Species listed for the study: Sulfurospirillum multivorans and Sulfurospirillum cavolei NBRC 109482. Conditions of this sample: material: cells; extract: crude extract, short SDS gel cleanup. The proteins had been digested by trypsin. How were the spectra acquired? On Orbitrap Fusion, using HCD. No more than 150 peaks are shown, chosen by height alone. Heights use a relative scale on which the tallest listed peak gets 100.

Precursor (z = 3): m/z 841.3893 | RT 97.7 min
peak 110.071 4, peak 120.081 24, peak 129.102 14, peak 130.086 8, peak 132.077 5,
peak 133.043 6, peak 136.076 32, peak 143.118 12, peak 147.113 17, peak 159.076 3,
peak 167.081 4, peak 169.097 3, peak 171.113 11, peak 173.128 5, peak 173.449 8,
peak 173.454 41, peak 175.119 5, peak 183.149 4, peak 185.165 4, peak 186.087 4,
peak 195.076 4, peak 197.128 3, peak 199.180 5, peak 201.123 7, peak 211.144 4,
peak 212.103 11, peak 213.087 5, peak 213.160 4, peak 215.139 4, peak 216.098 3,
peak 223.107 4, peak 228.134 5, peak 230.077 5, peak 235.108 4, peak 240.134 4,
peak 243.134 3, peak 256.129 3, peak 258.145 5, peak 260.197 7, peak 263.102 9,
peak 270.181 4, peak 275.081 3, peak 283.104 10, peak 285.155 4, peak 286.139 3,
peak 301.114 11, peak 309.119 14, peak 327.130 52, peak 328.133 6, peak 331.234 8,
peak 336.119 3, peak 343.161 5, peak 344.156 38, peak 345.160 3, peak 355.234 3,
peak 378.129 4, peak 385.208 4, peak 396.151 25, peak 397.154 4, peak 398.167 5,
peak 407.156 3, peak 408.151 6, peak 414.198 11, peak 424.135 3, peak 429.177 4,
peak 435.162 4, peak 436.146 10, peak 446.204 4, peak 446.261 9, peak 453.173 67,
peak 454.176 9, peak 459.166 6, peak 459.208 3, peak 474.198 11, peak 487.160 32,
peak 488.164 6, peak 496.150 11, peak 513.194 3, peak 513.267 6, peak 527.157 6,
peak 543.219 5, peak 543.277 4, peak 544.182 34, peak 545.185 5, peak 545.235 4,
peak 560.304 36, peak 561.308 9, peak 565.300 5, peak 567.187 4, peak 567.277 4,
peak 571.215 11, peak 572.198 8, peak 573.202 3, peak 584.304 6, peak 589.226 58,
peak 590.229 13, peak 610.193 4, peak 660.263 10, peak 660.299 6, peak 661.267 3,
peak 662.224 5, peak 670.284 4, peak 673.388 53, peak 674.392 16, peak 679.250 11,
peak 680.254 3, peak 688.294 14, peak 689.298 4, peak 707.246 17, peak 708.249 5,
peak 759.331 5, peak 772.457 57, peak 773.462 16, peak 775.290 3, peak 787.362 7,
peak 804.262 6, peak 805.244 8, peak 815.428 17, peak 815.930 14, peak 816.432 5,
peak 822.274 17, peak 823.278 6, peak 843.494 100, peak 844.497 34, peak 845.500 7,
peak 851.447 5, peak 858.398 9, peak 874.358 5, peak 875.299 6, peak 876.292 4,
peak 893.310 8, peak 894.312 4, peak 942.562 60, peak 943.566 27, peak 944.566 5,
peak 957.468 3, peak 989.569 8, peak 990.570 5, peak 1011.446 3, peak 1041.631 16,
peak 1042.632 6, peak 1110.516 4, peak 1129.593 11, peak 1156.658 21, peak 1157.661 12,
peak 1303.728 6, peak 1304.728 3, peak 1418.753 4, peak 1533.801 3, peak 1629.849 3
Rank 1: [Gln->pyro-Glu]-QTNC[Carbamidomethyl]GYDAPNDFDVVAVLNDAIK, very high
Modified residues: cyclisation to pyroglutamate on the N-terminus and carbamidomethylation on C4 | Molecular formula: C109H164N28O39S | Matched intensity: 70% | Protein: Ferritin-like protein (SMUL_1347, A0AA86DXX3) | Location: 89-111 | Residues whose order the peaks leave open: Q1-T2, P9-N10
Matched peaks: 120.081 -> imm F, 129.102 -> y(1)-H2O, 130.086 -> y(1)-NH3, 133.043 -> imm C(cam), 136.076 -> imm Y, 143.118 -> internal VA-CO, 147.113 -> y(1), 169.097 -> internal AP, 171.113 -> internal VA, 185.165 -> internal VL-CO, 195.076 -> b(2)-H2O, 212.103 -> internal PN, 213.087 -> b(2), 213.160 -> internal VL, 216.098 -> internal TN, 228.134 -> internal LN, 230.077 -> internal ND, 235.108 -> internal DF-CO, 260.197 -> y(2), 263.102 -> internal DF, 270.181 -> internal VVA, 275.081 -> internal NC[Carbamidomethyl], 301.114 -> internal NDA, 309.119 -> b(3)-H2O, 327.130 -> b(3), 328.133 -> b(3) iso1, 331.234 -> y(3), 336.119 -> internal GYD, 343.161 -> internal LND, 378.129 -> internal DFD, 385.208 -> internal DVVA, 398.167 -> internal DAPN, 407.156 -> internal GYDA, 414.198 -> internal LNDA, 446.261 -> y(4), 459.166 -> a(4), 474.198 -> internal PNDF, 487.160 -> b(4), 488.164 -> b(4) iso1, 496.150 -> internal C[Carbamidomethyl]GYD, 527.157 -> b(5)-NH3, 543.277 -> y(5)-NH3, 544.182 -> b(5), 545.185 -> b(5) iso1, 560.304 -> y(5), 561.308 -> y(5) iso1, 589.226 -> internal PNDFD, 590.229 -> internal PNDFD iso1, 673.388 -> y(6), 674.392 -> y(6) iso1, 679.250 -> a(6), 680.254 -> a(6) iso1, 688.294 -> internal PNDFDV, 689.298 -> internal PNDFDV iso1, 707.246 -> b(6), 708.249 -> b(6) iso1, 772.457 -> y(7), 773.462 -> y(7) iso1, 804.262 -> b(7)-H2O, 805.244 -> b(7)-NH3, 815.428 -> y(15)^2, 815.930 -> y(15)^2 iso1, 816.432 -> y(15)^2 iso2, 822.274 -> b(7), 823.278 -> b(7) iso1, 843.494 -> y(8), 844.497 -> y(8) iso1, 845.500 -> y(8) iso2, 875.299 -> b(8)-H2O, 893.310 -> b(8), 894.312 -> b(8) iso1, 942.562 -> y(9), 943.566 -> y(9) iso1, 944.566 -> y(9) iso2, 1041.631 -> y(10), 1042.632 -> y(10) iso1, 1156.658 -> y(11), 1157.661 -> y(11) iso1, 1303.728 -> y(12), 1304.728 -> y(12) iso1, 1418.753 -> y(13), 1629.849 -> y(15)